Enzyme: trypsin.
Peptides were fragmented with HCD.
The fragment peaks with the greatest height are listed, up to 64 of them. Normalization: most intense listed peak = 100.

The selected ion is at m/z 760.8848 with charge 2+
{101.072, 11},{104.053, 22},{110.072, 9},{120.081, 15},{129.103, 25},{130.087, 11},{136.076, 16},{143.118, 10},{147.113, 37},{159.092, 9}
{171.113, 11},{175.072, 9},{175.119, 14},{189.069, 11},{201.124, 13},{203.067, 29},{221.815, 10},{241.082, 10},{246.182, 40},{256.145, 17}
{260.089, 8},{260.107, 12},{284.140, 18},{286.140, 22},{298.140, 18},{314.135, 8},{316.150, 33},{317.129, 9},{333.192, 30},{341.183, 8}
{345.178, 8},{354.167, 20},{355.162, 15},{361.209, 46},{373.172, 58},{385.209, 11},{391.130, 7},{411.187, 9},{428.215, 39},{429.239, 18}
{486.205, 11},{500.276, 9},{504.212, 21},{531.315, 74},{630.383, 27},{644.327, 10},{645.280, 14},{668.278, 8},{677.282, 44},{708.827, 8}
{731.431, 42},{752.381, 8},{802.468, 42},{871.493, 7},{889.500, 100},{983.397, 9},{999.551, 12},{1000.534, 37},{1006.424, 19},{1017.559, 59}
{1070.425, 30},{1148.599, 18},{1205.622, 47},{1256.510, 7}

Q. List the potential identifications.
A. SDLGMQSATVGIDVK, probability 99%

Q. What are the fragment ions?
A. y1+ at 147.113, y2+ at 246.182, y3+ at 361.209, y5+ at 531.315, y6+ at 630.383, y7+ at 731.431, y8+ at 802.468, y9+ at 889.500, y10+ at 1017.559, y11+ at 1148.599, y12+ at 1205.622, b2+ at 203.067, b3+ at 316.150, b4+ at 373.172, b5+ at 504.212, y1-H2O+ at 129.103, y1-NH3+ at 130.087, y9-H2O+ at 871.493, y10-H2O+ at 999.551, y10-NH3+ at 1000.534, y10-H2O++ at 500.276, b3-H2O+ at 298.140, b4-H2O+ at 355.162, b5-H2O+ at 486.205, a2+ at 175.072, a4+ at 345.178, int LG-CO at 143.118, int LG at 171.113, int GM at 189.069, int TV at 201.124, int MQ at 260.107, int DLG at 286.140, int GMQ at 317.129, int VGID at 385.209, imm(Q) at 101.072, imm(M) at 104.053

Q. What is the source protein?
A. Leucine-rich repeat serine/threonine-protein kinase 2 (LRRK2, Q5S007), residues 1360 to 1374.

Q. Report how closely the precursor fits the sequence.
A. The deviation from the calculated m/z of 760.8849 is -0.1 ppm.

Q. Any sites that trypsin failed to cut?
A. No site was missed.

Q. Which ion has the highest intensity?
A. The ion y9+ accounts for m/z 889.500: the last 9 residues (SATVGIDVK), charge 1+.